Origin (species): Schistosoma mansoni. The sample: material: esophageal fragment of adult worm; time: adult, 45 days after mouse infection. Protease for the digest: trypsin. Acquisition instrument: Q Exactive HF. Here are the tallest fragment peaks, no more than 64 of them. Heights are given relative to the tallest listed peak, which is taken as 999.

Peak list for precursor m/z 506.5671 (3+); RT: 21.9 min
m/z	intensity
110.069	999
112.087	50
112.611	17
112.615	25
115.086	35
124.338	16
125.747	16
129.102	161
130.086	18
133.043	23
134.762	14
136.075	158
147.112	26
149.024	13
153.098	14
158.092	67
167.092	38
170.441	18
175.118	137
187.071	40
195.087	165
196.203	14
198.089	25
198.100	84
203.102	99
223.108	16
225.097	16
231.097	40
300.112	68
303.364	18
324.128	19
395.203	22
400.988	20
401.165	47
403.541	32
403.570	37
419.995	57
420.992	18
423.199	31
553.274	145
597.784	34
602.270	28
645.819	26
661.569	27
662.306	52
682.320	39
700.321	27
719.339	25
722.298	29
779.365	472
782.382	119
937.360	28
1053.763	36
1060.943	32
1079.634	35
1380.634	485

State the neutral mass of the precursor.
Computed: 1516.679 Da. Method: (m/z − 1.00728) × 3.

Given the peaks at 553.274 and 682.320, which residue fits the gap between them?
The observed gap, 129.046, agrees with the residue mass of glutamate (E), 129.043.

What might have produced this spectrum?
- HGEVC[Carbamidomethyl]RPEGASYR, confident, 99%

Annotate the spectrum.
m/z 110.069: imm. H
m/z 112.087: imm. R-NH3
m/z 133.043: imm. C(cam)
m/z 136.075: imm. Y
m/z 158.092: y1-NH3
m/z 167.092: a2
m/z 175.118: y1
m/z 187.071: internal GE
m/z 195.087: b2
m/z 324.128: b3
m/z 395.203: a4
m/z 423.199: b4
m/z 553.274: y5
m/z 597.784: y10++
m/z 662.306: y11++
m/z 682.320: y6
m/z 722.298: b6-NH3
m/z 779.365: y7
m/z 1380.634: y12

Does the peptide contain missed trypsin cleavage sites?
No site was missed.

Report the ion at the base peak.
The ion imm. H accounts for m/z 110.069: the immonium ion of histidine.

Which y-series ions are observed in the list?
y1, y5, y6, y7, y10, y11 and y12.